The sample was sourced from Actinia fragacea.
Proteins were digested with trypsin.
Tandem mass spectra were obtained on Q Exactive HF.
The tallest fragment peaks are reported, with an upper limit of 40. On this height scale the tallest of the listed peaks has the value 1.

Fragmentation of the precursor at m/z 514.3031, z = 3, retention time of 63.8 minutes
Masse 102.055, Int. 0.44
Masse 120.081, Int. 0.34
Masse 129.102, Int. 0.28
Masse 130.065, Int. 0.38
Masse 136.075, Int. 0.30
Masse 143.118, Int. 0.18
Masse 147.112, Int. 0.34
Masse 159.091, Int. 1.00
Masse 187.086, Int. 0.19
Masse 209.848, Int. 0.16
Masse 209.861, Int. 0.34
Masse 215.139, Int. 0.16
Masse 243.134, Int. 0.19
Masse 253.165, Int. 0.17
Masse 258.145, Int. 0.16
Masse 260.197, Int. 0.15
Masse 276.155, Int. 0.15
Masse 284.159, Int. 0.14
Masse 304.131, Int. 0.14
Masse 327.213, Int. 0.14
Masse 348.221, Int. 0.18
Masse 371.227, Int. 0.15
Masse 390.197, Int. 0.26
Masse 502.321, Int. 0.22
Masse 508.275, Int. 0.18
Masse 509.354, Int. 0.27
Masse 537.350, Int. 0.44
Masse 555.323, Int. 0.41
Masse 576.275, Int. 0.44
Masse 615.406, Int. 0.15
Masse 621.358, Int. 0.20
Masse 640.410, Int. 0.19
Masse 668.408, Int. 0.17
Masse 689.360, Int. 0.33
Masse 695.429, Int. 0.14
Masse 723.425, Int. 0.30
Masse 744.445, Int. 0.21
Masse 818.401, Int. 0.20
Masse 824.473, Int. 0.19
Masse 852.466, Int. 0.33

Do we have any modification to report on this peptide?
No, there is none to report.

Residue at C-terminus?
K, that is, lysine.

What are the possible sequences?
{"IRPSTLEELLELK": 0.99}

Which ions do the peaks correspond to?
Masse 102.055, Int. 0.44 imm(E)
Masse 120.081, Int. 0.34 ?
Masse 129.102, Int. 0.28 y1-H2O
Masse 130.065, Int. 0.38 ?
Masse 136.075, Int. 0.30 ?
Masse 143.118, Int. 0.18 ?
Masse 147.112, Int. 0.34 y1
Masse 159.091, Int. 1.00 ?
Masse 187.086, Int. 0.19 ?
Masse 209.848, Int. 0.16 ?
Masse 209.861, Int. 0.34 ?
Masse 215.139, Int. 0.16 ?
Masse 243.134, Int. 0.19 ?
Masse 253.165, Int. 0.17 b2-NH3
Masse 258.145, Int. 0.16 ?
Masse 260.197, Int. 0.15 y2
Masse 276.155, Int. 0.15 ?
Masse 284.159, Int. 0.14 ?
Masse 304.131, Int. 0.14 ?
Masse 327.213, Int. 0.14 ?
Masse 348.221, Int. 0.18 ?
Masse 371.227, Int. 0.15 y3-H2O
Masse 390.197, Int. 0.26 ?
Masse 502.321, Int. 0.22 y4
Masse 508.275, Int. 0.18 ?
Masse 509.354, Int. 0.27 ?
Masse 537.350, Int. 0.44 ?
Masse 555.323, Int. 0.41 b5
Masse 576.275, Int. 0.44 ?
Masse 615.406, Int. 0.15 y5
Masse 621.358, Int. 0.20 ?
Masse 640.410, Int. 0.19 a6
Masse 668.408, Int. 0.17 b6
Masse 689.360, Int. 0.33 ?
Masse 695.429, Int. 0.14 ?
Masse 723.425, Int. 0.30 ?
Masse 744.445, Int. 0.21 y6
Masse 818.401, Int. 0.20 ?
Masse 824.473, Int. 0.19 ?
Masse 852.466, Int. 0.33 ?

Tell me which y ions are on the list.
y1, y2, y4, y5 and y6.